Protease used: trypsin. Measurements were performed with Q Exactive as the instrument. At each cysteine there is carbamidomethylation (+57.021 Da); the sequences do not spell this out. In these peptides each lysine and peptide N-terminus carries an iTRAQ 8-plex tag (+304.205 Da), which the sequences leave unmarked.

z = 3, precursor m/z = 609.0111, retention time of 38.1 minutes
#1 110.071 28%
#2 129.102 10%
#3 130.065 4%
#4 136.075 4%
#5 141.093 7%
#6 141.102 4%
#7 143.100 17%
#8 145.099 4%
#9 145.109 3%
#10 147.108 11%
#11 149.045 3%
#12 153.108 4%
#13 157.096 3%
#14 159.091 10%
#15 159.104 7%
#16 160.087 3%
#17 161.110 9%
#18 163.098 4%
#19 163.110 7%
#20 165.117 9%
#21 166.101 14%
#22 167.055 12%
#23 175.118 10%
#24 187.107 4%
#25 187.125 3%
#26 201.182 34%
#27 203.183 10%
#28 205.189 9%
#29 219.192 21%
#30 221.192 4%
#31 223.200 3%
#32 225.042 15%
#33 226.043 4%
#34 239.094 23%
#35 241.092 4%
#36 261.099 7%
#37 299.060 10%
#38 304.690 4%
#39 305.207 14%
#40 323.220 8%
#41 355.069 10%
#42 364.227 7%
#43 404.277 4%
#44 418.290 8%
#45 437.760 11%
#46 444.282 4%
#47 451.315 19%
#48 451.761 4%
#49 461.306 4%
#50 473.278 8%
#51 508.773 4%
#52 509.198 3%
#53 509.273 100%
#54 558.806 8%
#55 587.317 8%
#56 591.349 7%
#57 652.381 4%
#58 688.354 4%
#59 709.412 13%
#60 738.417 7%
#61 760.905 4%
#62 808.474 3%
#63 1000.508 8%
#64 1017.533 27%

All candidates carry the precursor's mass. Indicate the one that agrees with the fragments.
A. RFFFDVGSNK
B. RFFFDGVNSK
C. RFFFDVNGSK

Best fit: A
Count the b and y ions that match: 11 for A, 9 for B and 9 for C.

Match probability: 99%
Identified fragments: 451.315 is y1 +K; 652.381 is y3 +SN; 709.412 is y4 +G; 808.474 is y5 +V; 461.306 is b1 +R; 304.690 is b2^2+ +F; 451.761 is b4^2+ +FF; 1017.533 is b5 +D; 509.273 is b5^2+; 558.806 is b6^2+ +V; 587.317 is b7^2+ +G; 591.349 is b2-NH3; 738.417 is b3-NH3; 1000.508 is b5-NH3; 305.207 is cleaved tag